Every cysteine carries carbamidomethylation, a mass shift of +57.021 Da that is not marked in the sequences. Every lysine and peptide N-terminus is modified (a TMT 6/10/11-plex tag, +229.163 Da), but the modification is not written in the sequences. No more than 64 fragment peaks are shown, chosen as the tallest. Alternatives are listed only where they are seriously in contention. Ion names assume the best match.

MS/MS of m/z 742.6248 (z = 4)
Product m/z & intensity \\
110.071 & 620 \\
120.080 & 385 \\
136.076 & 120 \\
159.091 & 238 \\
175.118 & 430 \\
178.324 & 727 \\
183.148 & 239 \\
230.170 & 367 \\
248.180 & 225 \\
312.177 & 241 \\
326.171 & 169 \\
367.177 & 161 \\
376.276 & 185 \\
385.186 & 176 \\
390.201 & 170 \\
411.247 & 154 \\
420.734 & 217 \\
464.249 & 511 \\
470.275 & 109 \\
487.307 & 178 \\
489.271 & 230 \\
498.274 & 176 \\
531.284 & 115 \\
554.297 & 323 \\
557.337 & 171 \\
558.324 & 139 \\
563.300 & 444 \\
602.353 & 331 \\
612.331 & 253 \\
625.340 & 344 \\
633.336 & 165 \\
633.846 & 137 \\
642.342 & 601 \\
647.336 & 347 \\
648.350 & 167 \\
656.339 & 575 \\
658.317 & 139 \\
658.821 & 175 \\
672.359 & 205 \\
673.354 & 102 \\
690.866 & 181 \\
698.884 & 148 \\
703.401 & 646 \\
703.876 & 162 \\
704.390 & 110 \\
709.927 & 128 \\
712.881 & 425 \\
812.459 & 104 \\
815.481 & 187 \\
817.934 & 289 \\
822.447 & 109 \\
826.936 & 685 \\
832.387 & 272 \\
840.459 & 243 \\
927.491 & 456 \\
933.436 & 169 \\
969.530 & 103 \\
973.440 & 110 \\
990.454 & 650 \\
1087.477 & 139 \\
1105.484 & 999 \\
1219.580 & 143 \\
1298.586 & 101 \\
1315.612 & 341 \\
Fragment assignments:
110.071 → imm. H
120.080 → imm. F
159.091 → imm. W
175.118 → y1
230.170 → whole tag
312.177 → y2
326.171 → int(IDP)
367.177 → int(PTW-H2O)
385.186 → int(PTW)
390.201 → b1
411.247 → y3
420.734 → b5++
464.249 → b6++
489.271 → b2
498.274 → int(PTWI)
554.297 → b8-H2O++
563.300 → b8++
602.353 → b3
647.336 → b9-H2O++
656.339 → b9++
658.317 → y11++
658.821 → y11++ isotope
672.359 → y5
703.401 → b4
703.876 → b10-H2O++
712.881 → b10++
812.459 → a5
817.934 → b12-H2O++
822.447 → b5-H2O
826.936 → b12++
832.387 → y6
840.459 → b5
927.491 → b6
933.436 → y7
973.440 → y8-NH3
990.454 → y8
1087.477 → y9-H2O
1105.484 → y9
1298.586 → y11-NH3
1315.612 → y11
What it could be:
#1 CVLTHSPTWIIDPIDGTCNFVHR | 99%
Chemical formula: C129[13C]4H204N35[15N]O37S2 | Intensity explained: 72% | Source protein: Inositol monophosphatase 2 (IMPA2, O14732) | Location: 90-112 | Taxon: Homo sapiens | Residues whose order the peaks leave open: P7-T8, I11-D12, P13-I14, N19-F20

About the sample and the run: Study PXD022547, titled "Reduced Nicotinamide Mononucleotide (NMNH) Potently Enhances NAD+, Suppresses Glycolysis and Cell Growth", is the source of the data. The sample under study is from Homo sapiens. Recorded for this sample: material: cultured cells. Protein digestion was performed with trypsin. The spectra come from Orbitrap Fusion Lumos, and fragmentation was by HCD.